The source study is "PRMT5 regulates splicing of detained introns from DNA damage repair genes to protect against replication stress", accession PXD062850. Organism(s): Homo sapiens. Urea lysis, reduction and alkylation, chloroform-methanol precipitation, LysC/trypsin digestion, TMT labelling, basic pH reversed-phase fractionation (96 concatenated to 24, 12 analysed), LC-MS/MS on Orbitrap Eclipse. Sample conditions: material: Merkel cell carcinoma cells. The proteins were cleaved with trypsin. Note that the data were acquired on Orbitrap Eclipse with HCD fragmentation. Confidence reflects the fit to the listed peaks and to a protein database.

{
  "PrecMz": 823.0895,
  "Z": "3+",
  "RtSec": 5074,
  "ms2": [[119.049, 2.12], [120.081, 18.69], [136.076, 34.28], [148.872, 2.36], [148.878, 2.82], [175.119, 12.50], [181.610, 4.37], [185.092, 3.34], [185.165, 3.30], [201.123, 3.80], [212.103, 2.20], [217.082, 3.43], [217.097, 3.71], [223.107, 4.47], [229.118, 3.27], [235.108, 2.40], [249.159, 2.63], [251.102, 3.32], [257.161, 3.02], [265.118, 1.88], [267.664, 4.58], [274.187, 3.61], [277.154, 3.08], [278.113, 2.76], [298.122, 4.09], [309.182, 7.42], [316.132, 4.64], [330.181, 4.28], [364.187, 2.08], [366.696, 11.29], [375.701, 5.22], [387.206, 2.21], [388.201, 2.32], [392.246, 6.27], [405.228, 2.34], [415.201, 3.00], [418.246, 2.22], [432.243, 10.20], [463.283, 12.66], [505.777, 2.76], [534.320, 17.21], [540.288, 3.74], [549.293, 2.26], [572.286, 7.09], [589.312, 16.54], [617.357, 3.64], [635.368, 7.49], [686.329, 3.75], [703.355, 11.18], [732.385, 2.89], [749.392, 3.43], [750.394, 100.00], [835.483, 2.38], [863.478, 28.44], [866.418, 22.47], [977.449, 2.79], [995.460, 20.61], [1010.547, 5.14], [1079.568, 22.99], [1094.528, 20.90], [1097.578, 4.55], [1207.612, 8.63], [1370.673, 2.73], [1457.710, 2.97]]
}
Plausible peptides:
  [+304.2071]-SAATDIFSYLVEYNPSMVR - almost certain
PTMs: a TMTpro tag on the N-terminus | Molecular formula: C105[13C]7H172N24[15N]2O34S | Calculated mass: 2466.2426 Da | Matched intensity: 86% | Cleavages seen: 17 of 18 | From protein: Serine/threonine-protein phosphatase 4 regulatory subunit 3A (PPP4R3A, Q6IN85) | Residues: 379-397
Labelled peaks: [(120.08, "F immonium"), (136.08, "Y immonium"), (175.12, "y1"), (185.09, "int. PS"), (201.12, "int. DI-CO"), (212.10, "int. NP"), (217.08, "int. TD"), (217.10, "int. FS-H2O"), (223.11, "int. SY-CO"), (229.12, "int. DI"), (235.11, "int. FS"), (249.16, "int. YL-CO"), (251.10, "int. SY"), (257.16, "y2-NH3"), (274.19, "y2"), (277.15, "int. YL"), (278.11, "int. YN"), (298.12, "int. PSM-H2O"), (316.13, "int. PSM"), (364.19, "int. SYL"), (388.20, "y3-NH3"), (392.25, "b1"), (405.23, "y3"), (415.20, "int. PSMV"), (463.28, "b2"), (534.32, "b3"), (572.29, "y5-NH3"), (589.31, "y5"), (617.36, "b4-H2O"), (635.37, "b4"), (686.33, "y6-NH3"), (703.36, "y6"), (732.39, "b5-H2O"), (750.39, "b5"), (835.48, "a6"), (863.48, "b6"), (866.42, "y7"), (977.45, "y8-H2O"), (995.46, "y8"), (1010.55, "b7"), (1079.57, "b8-H2O"), (1094.53, "y9"), (1097.58, "b8"), (1207.61, "y10"), (1370.67, "y11"), (1457.71, "y12")]